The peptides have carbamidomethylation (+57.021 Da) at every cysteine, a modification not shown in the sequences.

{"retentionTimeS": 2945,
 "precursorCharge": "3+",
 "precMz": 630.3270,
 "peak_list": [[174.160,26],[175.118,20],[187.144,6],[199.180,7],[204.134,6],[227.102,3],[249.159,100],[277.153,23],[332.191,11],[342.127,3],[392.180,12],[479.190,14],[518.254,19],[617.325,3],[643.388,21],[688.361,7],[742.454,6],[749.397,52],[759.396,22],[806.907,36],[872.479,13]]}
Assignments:
a2	249.159
y15^2	749.397
y16^2	806.907
b2	277.153
y8	759.396
y5	518.254
y9	872.479
b3	392.180
y3	332.191
y7	688.361
y2	204.134
internal PE	227.102
y6	617.325
internal DPE	342.127
Matches:
1) YLDPEAEAKIAAVAN(+0.98)QGK (highly likely)
2) YLDPEAEAKIAAVANQ(+0.98)GK (less likely)
The fragments leave the site open.
Elemental formula: C83H133N21O29 | Monoisotopic mass: 1887.9578 Da | Explained intensity: 75% | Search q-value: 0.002 | Residues the ladder does not order: Y1-L2, P4-K9, A14-N15, G17-K18

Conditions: Proteins were proteolysed with trypsin. What were the spectra measured on? Q Exactive.